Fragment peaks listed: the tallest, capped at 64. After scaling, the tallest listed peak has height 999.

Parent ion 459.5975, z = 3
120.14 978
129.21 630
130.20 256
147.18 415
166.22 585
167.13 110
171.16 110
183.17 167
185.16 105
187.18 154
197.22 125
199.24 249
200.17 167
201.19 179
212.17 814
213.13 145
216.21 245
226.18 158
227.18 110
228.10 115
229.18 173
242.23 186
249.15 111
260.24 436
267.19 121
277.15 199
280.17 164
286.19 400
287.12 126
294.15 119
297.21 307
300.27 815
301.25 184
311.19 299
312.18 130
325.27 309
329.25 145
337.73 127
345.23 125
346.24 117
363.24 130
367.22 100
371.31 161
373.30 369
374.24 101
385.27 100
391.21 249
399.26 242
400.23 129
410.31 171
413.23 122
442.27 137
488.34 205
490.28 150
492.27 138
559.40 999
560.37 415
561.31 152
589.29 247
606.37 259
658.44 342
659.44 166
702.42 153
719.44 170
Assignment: SKFENLVADLIK
Match probability: 99%
Formula: C63H105N15O19
Error: -0.3 ppm
Share of listed intensity explained: 41%
Protein match: Heat shock protein cognate 5 (408605, A0A7M6ULL9)
Position in protein: 355-366
Species: Apis mellifera
Order taken from the database: S1-K2
Marked peaks: imm(F) = 120.14, y1-H2O = 129.21, y1 = 147.18, b2 = 216.21, y2-H2O = 242.23, y2 = 260.24, b3-H2O = 345.23, b3 = 363.24, y3 = 373.30, y3 isotope = 374.24, y4 = 488.34, b4 = 492.27, y5 = 559.40, y5 isotope = 560.37, b5-NH3 = 589.29, b5 = 606.37, y6 = 658.44, y6 isotope = 659.44, b6 = 719.44

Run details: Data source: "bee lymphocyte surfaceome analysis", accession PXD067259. Organism of origin: Apis mellifera. Recorded for this sample: material: hemocytes; extract: cell-surface tryptic shaving peptides. Proteins were digested with trypsin. Fragment spectra were generated by HCD and measured on Orbitrap Exploris 240. Fragments were measured at unit resolution, so match them within 0.5 m/z.